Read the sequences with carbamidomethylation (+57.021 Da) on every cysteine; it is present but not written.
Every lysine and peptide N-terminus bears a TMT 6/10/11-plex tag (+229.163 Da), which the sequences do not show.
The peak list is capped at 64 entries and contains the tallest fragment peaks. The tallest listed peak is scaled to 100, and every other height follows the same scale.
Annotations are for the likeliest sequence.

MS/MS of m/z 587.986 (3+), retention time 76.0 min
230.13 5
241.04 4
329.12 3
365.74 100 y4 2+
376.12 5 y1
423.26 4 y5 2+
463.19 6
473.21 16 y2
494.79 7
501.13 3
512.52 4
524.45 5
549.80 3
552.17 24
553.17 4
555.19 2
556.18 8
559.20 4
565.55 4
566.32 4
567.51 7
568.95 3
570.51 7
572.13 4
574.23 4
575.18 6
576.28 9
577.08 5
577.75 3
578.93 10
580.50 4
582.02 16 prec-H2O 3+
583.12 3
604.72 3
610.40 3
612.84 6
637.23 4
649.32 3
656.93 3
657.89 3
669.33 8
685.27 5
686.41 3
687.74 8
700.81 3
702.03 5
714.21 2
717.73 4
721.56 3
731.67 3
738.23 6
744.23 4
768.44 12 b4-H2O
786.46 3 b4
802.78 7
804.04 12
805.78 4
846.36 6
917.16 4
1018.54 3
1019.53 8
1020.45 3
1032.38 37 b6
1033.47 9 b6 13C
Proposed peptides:
* YMYVMDTRPK (confidence 99%)
Molecular formula: C74[13C]8H130N16[15N]2O20S2
Cleavages seen: 5 of 9
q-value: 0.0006
Protein match: Phosphatidylinositol-3,5-bisphosphate 3-phosphatase MTMR6 (MTMR6, Q9Y217)
Species: Homo sapiens
Observed mass: 1760.936 Da

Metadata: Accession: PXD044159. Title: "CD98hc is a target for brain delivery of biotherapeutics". The sample under study is from Homo sapiens. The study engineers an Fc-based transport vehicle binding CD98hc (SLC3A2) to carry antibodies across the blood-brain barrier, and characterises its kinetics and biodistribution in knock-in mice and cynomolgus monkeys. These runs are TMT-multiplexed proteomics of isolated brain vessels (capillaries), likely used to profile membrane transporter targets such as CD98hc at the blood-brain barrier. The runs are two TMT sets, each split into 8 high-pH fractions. The peptides come from proteins digested with trypsin. The spectra come from Orbitrap Fusion, and fragmentation was by CID. Fragment tolerance: 0.5 m/z.